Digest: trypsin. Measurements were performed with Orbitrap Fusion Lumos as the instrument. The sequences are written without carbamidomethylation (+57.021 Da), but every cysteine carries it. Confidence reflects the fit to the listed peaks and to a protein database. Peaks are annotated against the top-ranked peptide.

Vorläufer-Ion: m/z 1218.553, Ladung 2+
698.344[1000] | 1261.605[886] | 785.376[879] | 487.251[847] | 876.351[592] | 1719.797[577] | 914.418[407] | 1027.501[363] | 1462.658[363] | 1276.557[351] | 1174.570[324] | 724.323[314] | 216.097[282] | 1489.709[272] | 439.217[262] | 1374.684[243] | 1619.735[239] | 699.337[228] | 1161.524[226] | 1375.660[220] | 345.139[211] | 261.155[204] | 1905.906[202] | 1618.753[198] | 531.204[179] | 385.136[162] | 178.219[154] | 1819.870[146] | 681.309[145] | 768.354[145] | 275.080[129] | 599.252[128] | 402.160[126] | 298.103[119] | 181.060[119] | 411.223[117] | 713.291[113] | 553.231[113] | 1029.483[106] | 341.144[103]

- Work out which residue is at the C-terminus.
  Lysine, written K.

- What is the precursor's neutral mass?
  2435.091 Da. Working: subtract the proton mass 1.00728 from the m/z, then multiply by 2.

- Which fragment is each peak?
  y2 at 261.16; y4 at 487.25; y6 at 698.34; y7 at 785.38; y8 at 914.42; y9 at 1027.50; y10 at 1174.57; y11 at 1261.61; y12 at 1374.68; y13 at 1489.71; y14 at 1618.75; y15 at 1719.80; y17 at 1905.91; b2 at 216.10; b3 at 345.14; b4 at 402.16; b5 at 531.20; y7-NH3 at 768.35; b4-NH3 at 385.14; internal NPE at 341.14

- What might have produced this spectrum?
    SQEGESVTEDISFLESPNPENK, very high, 99%

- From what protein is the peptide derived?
  Protein sel-1 homolog 1 (SEL1L, Q9UBV2), residues 81 to 102.

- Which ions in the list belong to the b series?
  b2, b3, b4 and b5.